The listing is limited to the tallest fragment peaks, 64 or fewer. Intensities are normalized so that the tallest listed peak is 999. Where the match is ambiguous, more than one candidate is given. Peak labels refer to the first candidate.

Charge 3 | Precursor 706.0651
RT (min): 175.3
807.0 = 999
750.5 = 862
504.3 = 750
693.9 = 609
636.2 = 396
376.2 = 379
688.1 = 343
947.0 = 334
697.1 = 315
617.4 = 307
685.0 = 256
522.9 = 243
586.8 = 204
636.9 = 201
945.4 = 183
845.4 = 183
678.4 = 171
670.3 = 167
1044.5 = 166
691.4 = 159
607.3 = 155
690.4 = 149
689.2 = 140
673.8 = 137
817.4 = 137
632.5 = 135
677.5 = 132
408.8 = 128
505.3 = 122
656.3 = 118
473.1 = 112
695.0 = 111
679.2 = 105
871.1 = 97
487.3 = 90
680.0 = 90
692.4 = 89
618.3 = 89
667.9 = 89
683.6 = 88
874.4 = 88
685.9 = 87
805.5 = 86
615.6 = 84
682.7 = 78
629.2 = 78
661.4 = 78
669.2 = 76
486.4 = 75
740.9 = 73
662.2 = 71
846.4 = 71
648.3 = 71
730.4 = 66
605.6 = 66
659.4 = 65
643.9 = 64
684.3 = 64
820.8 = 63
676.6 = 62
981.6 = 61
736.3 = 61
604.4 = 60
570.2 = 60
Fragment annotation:
y1+	376.2
y2-H2O+	486.4
y2-NH3+	487.3
y2+	504.3
y2+ iso1	505.3
b7++	522.9
b8++ or y8++	586.8
y3+	617.4
y3+ iso1	618.3
b3-H2O+	629.2
b9++	636.2
b10-H2O++	685.0
b10++	693.9
y4+	730.4
b11++	750.5
b12++	807.0
b5+	817.4
y5+	845.4
y5+ iso1	846.4
b6+	945.4
b7+	1044.5
ID: (tmt)-EC(cam)QGLQVQVDLLQK(tmt)
Match confidence: almost certain, 99%
Mods: a TMT 6/10/11-plex tag on the N-terminus, carbamidomethylation on C2 and a TMT 6/10/11-plex tag on K14
Calculated mass: 2115.1764 Da
Error: -1.4 ppm
Share of listed intensity explained: 56%
Observed mass: 2115.173 Da
Stretches of unproven order: E1-L5, Q8-V9

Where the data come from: Sample: Mus musculus. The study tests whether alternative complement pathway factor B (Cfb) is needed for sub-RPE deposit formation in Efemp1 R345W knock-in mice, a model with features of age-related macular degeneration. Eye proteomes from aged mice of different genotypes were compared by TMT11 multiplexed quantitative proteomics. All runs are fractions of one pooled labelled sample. Digestion: trypsin. Instrument: Orbitrap Fusion Lumos, CID. Low-resolution MS/MS; allow 0.5 m/z on fragment masses.